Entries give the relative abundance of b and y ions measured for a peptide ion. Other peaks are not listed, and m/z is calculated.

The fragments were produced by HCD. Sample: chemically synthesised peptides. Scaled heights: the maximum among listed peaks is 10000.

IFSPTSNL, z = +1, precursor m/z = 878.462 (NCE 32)
246.145: 800 (y2);
261.160: 1700 (b2);
333.177: 1300 (y3);
348.192: 1500 (b3);
434.225: 700 (y4);
531.277: 10000 (y5);
546.292: 300 (b5);
618.309: 2800 (y6);
633.324: 200 (b6);
747.367: 300 (b7);
765.378: 300 (y7)

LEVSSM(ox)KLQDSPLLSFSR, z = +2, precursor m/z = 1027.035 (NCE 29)
175.119: 938 (y1);
243.134: 2500 (b2);
262.151: 938 (y2);
342.202: 625 (b3);
409.219: 938 (y3);
429.234: 312 (b4);
496.251: 3750 (y4);
516.266: 312 (b5);
609.336: 1562 (y5);
663.302: 625 (b6);
695.888: 1250 (y12++);
769.406: 938 (y13++);
791.397: 938 (b7);
812.922: 1562 (y14++);
819.472: 3750 (y7);
856.438: 2812 (y15++);
904.481: 2188 (b8);
905.972: 4062 (y16++);
906.504: 10000 (y8);
970.493: 625 (y17++);
1021.531: 4062 (y9);
1032.539: 938 (b9);
1147.566: 2812 (b10);
1149.590: 6250 (y10);
1234.598: 938 (b11);
1262.674: 5625 (y11);
1390.769: 2188 (y12);
1537.804: 625 (y13);
1557.819: 312 (b14);
1624.836: 625 (y14);
1711.868: 312 (y15)

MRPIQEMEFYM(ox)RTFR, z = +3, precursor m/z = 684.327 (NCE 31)
175.119: 4561 (y1);
288.149: 5967 (b2);
290.172: 526 (y4++);
313.676: 702 (b5++);
322.187: 1053 (y2);
378.197: 1228 (b6++);
423.235: 702 (y3);
498.286: 702 (b4);
508.239: 1404 (b8++);
518.755: 2632 (y7++);
626.344: 1404 (b5);
648.797: 2456 (y9++);
755.387: 4211 (b6);
777.347: 702 (y11++);
833.889: 526 (y12++);
882.416: 10000 (y13++);
886.427: 1228 (b7);
938.931: 1578 (b14++);
1015.470: 3860 (b8);
1162.538: 702 (b9)